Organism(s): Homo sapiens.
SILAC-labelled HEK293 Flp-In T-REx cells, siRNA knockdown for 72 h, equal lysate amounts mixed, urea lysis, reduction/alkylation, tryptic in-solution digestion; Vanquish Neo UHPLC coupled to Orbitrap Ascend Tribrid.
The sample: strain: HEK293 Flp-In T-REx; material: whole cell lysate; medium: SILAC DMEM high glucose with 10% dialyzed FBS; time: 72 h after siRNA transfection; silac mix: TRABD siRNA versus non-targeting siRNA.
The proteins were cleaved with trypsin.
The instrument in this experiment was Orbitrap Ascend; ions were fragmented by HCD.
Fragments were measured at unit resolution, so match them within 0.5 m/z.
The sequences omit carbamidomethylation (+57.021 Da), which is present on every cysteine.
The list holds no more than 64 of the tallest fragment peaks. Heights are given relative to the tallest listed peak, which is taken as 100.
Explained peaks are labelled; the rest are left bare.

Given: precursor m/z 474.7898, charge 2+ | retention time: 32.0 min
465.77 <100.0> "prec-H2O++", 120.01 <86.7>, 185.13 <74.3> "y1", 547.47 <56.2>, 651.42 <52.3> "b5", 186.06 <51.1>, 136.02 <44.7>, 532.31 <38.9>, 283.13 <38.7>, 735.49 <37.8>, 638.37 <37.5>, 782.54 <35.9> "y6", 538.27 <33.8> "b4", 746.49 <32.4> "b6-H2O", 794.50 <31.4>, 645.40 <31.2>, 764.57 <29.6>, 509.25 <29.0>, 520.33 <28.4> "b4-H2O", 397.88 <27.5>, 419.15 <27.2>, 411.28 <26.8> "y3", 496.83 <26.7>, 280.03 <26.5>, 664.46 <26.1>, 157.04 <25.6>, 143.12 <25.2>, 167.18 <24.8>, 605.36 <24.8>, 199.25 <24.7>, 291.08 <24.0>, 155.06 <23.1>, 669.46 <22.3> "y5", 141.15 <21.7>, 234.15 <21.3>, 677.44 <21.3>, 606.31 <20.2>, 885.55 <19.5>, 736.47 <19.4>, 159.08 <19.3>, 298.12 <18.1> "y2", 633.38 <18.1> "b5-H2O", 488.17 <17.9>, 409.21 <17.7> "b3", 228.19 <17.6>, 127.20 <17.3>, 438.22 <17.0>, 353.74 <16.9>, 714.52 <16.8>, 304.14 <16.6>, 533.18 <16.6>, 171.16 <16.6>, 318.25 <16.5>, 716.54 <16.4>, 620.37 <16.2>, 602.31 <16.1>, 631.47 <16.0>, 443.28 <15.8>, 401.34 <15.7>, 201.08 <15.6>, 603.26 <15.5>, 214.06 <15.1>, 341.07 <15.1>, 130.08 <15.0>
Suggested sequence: R(+10.01)LEELLR(+10.01)
How sure: very strong
Elemental formula: C28[13C]12H73N5[15N]8O12
Matched intensity: 26%
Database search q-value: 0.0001
Neutral mass: 947.565 Da